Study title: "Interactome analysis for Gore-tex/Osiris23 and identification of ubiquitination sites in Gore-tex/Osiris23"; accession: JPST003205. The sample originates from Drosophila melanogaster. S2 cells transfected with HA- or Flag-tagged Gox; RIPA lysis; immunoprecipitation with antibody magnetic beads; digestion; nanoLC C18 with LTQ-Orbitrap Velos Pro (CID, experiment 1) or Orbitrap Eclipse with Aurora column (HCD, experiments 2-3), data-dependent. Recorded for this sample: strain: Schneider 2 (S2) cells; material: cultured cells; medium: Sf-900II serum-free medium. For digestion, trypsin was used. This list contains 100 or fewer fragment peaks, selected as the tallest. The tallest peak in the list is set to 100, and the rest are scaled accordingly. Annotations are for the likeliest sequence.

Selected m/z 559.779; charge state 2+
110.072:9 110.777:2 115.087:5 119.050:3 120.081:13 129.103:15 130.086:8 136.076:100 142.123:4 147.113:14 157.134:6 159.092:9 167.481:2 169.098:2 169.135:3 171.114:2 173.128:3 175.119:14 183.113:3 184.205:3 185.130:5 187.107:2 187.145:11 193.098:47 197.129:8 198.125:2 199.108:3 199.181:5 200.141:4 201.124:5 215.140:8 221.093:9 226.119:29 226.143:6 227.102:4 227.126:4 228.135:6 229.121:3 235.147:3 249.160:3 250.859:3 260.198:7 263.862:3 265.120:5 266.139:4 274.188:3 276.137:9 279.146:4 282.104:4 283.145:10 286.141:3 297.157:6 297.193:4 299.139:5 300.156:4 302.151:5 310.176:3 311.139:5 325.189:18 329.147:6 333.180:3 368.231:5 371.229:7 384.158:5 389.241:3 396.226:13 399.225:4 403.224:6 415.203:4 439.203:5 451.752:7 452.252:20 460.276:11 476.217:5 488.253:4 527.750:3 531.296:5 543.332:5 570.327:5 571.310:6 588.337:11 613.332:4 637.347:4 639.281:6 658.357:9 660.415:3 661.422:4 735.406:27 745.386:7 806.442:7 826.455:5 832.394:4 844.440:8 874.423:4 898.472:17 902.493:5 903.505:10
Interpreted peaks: 136.08 immonium Y, 193.10 a_2, 735.41 y_6, 898.47 y_7, 129.10 y_1-H2O, 147.11 y_1, 120.08 immonium F, 460.28 y_4, 588.34 y_5, 221.09 b_2, 130.09 y_1-NH3, 371.23 y_3-H2O, 260.20 y_2, 571.31 y_5-NH3, 329.15 QAE internal, 476.22 FQAE internal, 570.33 y_5-H2O, 439.20 YFQ internal, 384.16 b_3, 389.24 y_3
Peptide call: GYYFQAEIK
Conf.: 99%
Runners-up: none close
Modified residues: none
Molecular formula: C54H75N11O15
Calculated monoisotopic mass: 1117.5444 Da
Explained intensity: 42%
Protein match: Pescadillo homolog (CG4364, Q9VL96)
Protein positions: 185-193
Taxon: Drosophila melanogaster
Measured neutral mass: 1117.543 Da
Order taken from the database: G1-Y2